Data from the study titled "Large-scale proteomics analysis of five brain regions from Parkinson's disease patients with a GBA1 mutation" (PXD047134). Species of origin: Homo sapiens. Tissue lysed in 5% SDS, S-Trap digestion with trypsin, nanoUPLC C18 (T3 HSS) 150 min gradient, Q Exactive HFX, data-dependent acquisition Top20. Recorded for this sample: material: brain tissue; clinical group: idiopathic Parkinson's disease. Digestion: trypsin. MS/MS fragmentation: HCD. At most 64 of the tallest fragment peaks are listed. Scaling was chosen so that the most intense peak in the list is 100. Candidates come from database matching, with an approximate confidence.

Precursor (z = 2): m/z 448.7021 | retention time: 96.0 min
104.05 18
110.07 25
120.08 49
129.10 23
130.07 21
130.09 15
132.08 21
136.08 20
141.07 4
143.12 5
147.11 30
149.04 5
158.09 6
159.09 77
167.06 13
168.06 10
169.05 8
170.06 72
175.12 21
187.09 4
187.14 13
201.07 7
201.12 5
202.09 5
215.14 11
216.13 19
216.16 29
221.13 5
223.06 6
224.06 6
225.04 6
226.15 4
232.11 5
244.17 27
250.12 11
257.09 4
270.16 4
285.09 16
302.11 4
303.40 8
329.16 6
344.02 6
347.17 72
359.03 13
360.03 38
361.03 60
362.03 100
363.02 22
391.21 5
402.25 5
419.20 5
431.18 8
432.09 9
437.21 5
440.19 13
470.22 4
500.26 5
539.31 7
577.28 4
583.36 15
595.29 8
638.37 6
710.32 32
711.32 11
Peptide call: WDFTPCK
Match probability: 0.98
Modifications: none
Molecular formula: C42H57N9O11S
Precursor error: -0.2 ppm
Share of listed intensity explained: 32%
Bonds covered: 5 of 6
Source protein: V-type proton ATPase catalytic subunit A (ATP6V1A, P38606)
Protein positions: 133-139
Protein's organism: Homo sapiens
Measured neutral mass: 895.390 Da
Residues the ladder does not order: F3-T4
Assigned peaks:
159.09: imm W
347.17: y3
120.08: imm F
710.32: y6
147.11: y1
129.10: y1-18
130.09: y1-17
440.19: parent-17^2
250.12: y2
595.29: y5
329.16: y3-18
232.11: y2-18
577.28: y5-18
302.11: b2